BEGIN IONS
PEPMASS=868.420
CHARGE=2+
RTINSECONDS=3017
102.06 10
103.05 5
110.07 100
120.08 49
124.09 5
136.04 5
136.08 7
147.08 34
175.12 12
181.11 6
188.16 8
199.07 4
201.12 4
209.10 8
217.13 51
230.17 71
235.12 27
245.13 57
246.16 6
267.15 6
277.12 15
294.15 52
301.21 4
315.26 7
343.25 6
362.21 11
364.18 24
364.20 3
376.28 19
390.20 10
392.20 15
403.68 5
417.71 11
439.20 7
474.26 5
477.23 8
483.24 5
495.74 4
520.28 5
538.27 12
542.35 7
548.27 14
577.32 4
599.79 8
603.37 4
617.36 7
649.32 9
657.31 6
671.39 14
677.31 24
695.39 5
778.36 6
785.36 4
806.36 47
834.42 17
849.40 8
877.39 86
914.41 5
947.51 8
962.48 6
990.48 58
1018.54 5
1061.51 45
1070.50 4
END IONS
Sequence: (tmt)-C(cam)SAEEALAHPFFQ, 99%
PTMs: a TMT 6/10/11-plex tag on the N-terminus and carbamidomethylation on C1; Elemental formula: C75[13C]4H115N18[15N]O23S; Cleavages seen: 11 of 12; From protein: Phosphorylase b kinase gamma catalytic chain, skeletal muscle/heart isoform (Phkg1, P07934); Species: Mus musculus; Measured neutral mass: 1734.825 Da; Termini: one end was not made by the enzyme; Order not fixed by the main ion series: P10-F11
Fragment assignments: 147.08 (y1), 294.15 (y2), 538.27 (y4), 390.20 (b1), 477.23 (b2), 548.27 (b3), 677.31 (b4), 806.36 (b5), 877.39 (b6), 990.48 (b7), 1061.51 (b8), 599.79 (b9(2+)), 277.12 (y2-17), 362.21 (a1), 520.28 (a3), 649.32 (a4), 778.36 (a5), 849.40 (a6), 962.48 (a7), 181.11 (internal-AH-28), 209.10 (internal-AH), 217.13 (internal-PF-28), 235.12 (internal-HP), 245.13 (internal-PF), 392.20 (internal-PFF), 102.06 (imm E), 110.07 (imm H), 120.08 (imm F), 230.17 (whole tag)

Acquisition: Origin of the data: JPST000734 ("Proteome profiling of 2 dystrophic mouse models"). The sample material stems from Mus musculus. Experimental condition: strain: C57BL/6 background; material: tibialis anterior muscle; health: mixed: healthy and Duchenne muscular dystrophy models; time: 80 weeks of age; multiplexed genotypes: wild type, mdx, mdx52 (3 mice each); fraction: IEF fraction 44. The proteins had been digested by trypsin. Mass spectrometer Q Exactive, fragmentation HCD.